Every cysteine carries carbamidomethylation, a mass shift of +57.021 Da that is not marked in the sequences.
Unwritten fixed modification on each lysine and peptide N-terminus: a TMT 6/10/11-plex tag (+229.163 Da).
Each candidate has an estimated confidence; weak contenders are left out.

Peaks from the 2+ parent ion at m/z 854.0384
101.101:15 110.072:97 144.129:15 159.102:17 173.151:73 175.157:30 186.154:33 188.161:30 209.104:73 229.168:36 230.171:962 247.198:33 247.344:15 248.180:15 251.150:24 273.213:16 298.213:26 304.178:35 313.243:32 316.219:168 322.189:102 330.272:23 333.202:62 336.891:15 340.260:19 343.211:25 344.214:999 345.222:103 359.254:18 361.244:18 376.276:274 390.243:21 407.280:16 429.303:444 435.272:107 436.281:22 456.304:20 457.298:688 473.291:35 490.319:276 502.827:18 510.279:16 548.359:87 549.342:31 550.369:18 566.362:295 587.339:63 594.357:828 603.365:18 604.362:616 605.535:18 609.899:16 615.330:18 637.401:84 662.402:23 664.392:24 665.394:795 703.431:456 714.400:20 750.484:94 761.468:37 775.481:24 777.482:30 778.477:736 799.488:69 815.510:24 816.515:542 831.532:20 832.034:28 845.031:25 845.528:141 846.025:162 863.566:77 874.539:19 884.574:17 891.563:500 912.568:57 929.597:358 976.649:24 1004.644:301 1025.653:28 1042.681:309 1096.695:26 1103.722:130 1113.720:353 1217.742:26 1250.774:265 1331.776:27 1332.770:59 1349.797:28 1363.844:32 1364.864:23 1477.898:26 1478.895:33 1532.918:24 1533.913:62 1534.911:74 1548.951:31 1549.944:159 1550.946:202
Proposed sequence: NLHALILVNNK
Confidence: 0.99
Runners-up: nothing close
Modifications: only the fixed ones
Molecular formula: C72[13C]8H137N19[15N]2O19
Calculated mass: 1706.0609 Da
Precursor mass error: +0.8 ppm
Bond coverage: 10 of 10
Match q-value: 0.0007
Organism: Homo sapiens
Precursor neutral mass: 1706.062 Da
Residues the ladder does not order: none
Peaks accounted for: H immonium at 110.072 | int HA at 209.104 | tag ion at 230.171 | int LH at 251.150 | int ALI at 298.213 | a_1 at 316.219 | int LHA at 322.189 | int LIL at 340.260 | b_1 at 344.214 | y_1 at 376.276 | a_2 at 429.303 | int LHAL at 435.272 | b_2 at 457.298 | y_2-NH3 at 473.291 | y_2 at 490.319 | b_7 2+ at 502.827 | a_3 at 566.362 | y_3-NH3 at 587.339 | b_3 at 594.357 | y_3 at 604.362 | a_4 at 637.401 | b_4 at 665.394 | y_4 at 703.431 | a_5 at 750.484 | b_5 at 778.477 | y_5-NH3 at 799.488 | y_5 at 816.515 | precursor-H2O 2+ at 845.031 | precursor-NH3 2+ at 845.528 | precursor-NH3 2+ isotope at 846.025 | a_6 at 863.566 | b_6-NH3 at 874.539 | b_6 at 891.563 | y_6-NH3 at 912.568 | y_6 at 929.597 | a_7 at 976.649 | b_7 at 1004.644 | y_7-NH3 at 1025.653 | y_7 at 1042.681 | y_8-NH3 at 1096.695 | b_8 at 1103.722 | y_8 at 1113.720 | y_9 at 1250.774

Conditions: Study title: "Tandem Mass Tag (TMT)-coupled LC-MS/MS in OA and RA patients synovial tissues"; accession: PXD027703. Species of origin: Homo sapiens. Sample conditions: run type: fraction series; material: synovial tissue; mixed groups: rheumatoid arthritis pools and osteoarthritis pools; extract: high pH reversed-phase peptide fraction. Proteolytic enzyme: trypsin. The fragmentation method was HCD, and the measurements were made on Q Exactive.